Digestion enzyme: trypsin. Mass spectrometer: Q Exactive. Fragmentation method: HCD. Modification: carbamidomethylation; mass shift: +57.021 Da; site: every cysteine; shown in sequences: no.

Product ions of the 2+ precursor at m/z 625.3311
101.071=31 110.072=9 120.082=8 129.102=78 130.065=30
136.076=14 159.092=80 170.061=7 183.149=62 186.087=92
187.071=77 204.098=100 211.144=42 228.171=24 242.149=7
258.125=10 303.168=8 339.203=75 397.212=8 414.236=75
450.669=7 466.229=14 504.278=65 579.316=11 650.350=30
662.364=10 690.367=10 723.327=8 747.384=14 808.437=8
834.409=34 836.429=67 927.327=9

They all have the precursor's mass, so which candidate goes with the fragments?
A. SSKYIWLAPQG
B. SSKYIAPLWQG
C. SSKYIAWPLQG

Best fit: C
Matched b and y ions stand at 4 for A, 5 for B and 7 for C.

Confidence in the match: secure, 99%
Matched peaks: 101.071 (imm Q), 136.076 (imm Y), 159.092 (imm W), 183.149 (PL-28 internal), 186.087 (y2-18), 187.071 (y2-17), 204.098 (y2), 211.144 (PL internal), 242.149 (LQ internal), 258.125 (AW internal), 303.168 (b3), 339.203 (PLQ internal), 397.212 (y4-17), 414.236 (y4), 466.229 (b4), 579.316 (b5), 650.350 (b6), 808.437 (a7), 836.429 (b7)